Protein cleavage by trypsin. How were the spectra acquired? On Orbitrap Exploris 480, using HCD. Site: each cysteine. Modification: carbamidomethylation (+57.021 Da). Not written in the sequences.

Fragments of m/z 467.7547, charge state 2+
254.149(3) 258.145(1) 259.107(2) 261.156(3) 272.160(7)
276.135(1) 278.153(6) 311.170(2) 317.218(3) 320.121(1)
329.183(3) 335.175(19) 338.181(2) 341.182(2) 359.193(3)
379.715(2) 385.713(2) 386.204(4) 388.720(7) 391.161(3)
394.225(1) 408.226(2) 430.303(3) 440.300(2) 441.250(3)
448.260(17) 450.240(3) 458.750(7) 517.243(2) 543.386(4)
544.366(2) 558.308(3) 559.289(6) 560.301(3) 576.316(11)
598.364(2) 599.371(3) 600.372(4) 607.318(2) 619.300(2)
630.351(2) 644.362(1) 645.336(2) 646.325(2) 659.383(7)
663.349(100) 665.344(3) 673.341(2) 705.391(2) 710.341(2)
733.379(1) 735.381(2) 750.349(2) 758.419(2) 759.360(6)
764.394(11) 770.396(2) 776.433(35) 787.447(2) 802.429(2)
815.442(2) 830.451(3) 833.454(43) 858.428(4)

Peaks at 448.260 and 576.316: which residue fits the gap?
Observed 128.056, residue mass 128.059, matched to glutamine (Q).

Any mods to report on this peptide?
No.

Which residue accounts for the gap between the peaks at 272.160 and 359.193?
The gap equals 87.033 and corresponds to serine (S), which has a residue mass of 87.032.

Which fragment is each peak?
254.149: b3-H2O+
258.145: GLS internal
272.160: b3+
278.153: y2+
311.170: LSQ-H2O internal
329.183: LSQ internal
335.175: y3+
341.182: b4-H2O+
359.193: b4+
379.715: y7-H2O++
386.204: GLSQ internal
388.720: y7++
408.226: y8-H2O++
448.260: y4+
458.750: prec-H2O++
559.289: y5-NH3+
576.316: y5+
645.336: y6-H2O+
646.325: y6-NH3+
663.349: y6+
758.419: y7-H2O+
776.433: y7+
815.442: y8-H2O+
833.454: y8+

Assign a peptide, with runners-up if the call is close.
* TGLSQLGMK - 0.99

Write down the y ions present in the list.
y2, y3, y4, y5, y6, y7 and y8.

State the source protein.
Uncharacterized protein (MXAN_4552, Q1D3Q3), residues 109 to 117.